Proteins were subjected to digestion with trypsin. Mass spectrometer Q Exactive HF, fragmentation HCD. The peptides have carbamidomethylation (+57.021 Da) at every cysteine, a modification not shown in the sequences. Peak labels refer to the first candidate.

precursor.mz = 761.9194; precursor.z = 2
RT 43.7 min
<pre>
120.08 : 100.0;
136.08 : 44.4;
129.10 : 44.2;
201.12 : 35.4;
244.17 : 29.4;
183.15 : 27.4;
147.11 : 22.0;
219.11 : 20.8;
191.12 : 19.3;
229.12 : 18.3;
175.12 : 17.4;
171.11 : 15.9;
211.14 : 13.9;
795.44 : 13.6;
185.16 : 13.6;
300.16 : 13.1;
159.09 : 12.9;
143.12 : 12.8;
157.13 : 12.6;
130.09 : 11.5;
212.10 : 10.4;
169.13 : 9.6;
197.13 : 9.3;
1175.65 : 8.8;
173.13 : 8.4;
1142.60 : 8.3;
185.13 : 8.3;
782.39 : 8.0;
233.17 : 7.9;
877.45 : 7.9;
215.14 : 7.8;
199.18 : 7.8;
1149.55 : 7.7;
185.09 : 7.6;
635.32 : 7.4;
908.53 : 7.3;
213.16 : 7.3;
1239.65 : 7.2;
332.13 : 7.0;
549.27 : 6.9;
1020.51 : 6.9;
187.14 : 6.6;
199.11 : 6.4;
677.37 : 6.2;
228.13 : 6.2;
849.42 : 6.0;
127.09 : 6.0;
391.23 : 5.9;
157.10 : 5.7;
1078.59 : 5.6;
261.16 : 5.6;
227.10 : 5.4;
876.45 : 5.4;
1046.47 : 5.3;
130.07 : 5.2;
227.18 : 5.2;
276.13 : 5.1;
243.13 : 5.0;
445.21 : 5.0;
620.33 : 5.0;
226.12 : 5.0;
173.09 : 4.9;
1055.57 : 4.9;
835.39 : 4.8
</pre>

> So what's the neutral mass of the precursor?
1521.824 Da, from (m/z − 1.00728) × 2.

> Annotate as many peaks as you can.
120.08,immonium F
129.10,y1-H2O
130.09,y1-NH3
136.08,immonium Y
143.12,a2
147.11,y1
171.11,b2
244.17,y2
332.13,int(PSM(+15.99))
391.23,y3
445.21,int(IPSM(+15.99))
620.33,y11^2+
795.44,y7
908.53,y8
1055.57,y9
1078.59,y10-CH4SO
1142.60,y10
1175.65,y11-CH4SO
1239.65,y11

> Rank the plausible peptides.
IGIPSM(+15.99)IGAYLFPK, 99%

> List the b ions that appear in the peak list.
b2.

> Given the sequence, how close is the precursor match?
Error in ppm: -1.5 (calculated m/z 761.9205).

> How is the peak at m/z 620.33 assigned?
Assignment for m/z 620.33: y11^2+, i.e. the last 11 residues (PSMIGAYLFPK), charge 2+.